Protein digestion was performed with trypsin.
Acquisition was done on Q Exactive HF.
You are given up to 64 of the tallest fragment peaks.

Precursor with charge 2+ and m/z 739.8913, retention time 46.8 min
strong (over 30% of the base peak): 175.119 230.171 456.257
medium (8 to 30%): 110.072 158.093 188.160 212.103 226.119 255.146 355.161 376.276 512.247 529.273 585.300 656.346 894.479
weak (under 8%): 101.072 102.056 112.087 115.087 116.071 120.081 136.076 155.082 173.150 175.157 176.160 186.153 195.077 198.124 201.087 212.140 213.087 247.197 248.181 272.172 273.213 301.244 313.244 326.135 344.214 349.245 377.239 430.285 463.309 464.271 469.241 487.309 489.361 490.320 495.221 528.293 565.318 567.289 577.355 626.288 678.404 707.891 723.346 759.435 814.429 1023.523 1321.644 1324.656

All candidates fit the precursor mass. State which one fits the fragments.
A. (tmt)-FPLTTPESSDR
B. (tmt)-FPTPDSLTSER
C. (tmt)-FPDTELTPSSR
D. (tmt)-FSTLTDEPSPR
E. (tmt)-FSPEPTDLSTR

(tmt)-FSTLTDEPSPR, labeled D. b and y ions matched: 2 for A, 2 for B, 2 for C, 10 for D and 3 for E.

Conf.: 99%
Fragment ions: 230.171 intact tag; 456.257 y4; 175.119 y1; 255.146 y2-NH3; 894.479 b6; 585.300 y5; 158.093 y1-NH3; 565.318 b3; 102.056 imm(E); 377.239 b1; 349.245 a1; 112.087 imm(R-NH3); 272.172 y2; 464.271 b2; 1023.523 b7; 120.081 imm(F); 678.404 b4; 567.289 y5-H2O